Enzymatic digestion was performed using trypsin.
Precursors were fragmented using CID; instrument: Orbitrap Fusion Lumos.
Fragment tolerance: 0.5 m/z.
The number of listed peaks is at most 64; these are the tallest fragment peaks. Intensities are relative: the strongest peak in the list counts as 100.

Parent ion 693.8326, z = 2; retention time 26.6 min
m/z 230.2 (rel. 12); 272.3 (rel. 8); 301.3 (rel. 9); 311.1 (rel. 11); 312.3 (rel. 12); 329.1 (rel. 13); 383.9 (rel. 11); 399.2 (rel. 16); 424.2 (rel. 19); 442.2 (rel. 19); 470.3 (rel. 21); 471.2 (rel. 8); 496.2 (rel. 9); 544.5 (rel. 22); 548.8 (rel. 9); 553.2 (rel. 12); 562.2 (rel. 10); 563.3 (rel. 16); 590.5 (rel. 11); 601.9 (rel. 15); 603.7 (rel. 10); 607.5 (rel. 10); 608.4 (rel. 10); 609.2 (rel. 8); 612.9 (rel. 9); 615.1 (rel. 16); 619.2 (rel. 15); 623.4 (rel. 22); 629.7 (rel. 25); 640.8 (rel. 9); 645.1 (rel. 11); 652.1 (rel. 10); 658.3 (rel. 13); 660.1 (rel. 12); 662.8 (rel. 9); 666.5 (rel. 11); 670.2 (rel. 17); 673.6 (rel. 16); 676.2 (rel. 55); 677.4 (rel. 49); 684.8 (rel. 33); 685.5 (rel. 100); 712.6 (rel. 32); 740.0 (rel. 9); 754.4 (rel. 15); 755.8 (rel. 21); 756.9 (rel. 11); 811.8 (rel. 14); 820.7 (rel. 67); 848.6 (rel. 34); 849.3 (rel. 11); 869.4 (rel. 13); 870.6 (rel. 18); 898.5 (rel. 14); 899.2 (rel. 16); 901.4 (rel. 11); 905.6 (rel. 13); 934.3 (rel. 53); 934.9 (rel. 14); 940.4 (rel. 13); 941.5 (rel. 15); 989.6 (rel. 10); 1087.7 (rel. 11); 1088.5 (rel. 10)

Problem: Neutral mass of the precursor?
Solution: 1385.651 Da, i.e. (m/z − 1.00728) × 2.

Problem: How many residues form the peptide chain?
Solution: Peptide length = 12 residues.

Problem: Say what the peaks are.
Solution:
312.3 y2
399.2 y3
470.3 y4
607.5 y5
754.4 y6
869.4 y7
940.4 y8
1087.7 y9
544.5 y9^2
272.3 a3
684.8 precursor-18^2
471.2 y4 isotope

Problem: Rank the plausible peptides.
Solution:
- EAVFADFHASHR - 0.99

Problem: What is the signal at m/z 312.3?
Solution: The signal at m/z 312.3 corresponds to y2, namely the last 2 residues (HR), charge 1+.

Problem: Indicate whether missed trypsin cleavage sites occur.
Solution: No.

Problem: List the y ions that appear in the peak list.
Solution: y2, y3, y4, y5, y6, y7, y8 and y9.

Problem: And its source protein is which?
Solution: N-acetyltransferase domain-containing protein (H641_08110, U1GB94), residues 195 to 206; it is shared, with other genes numbering 1.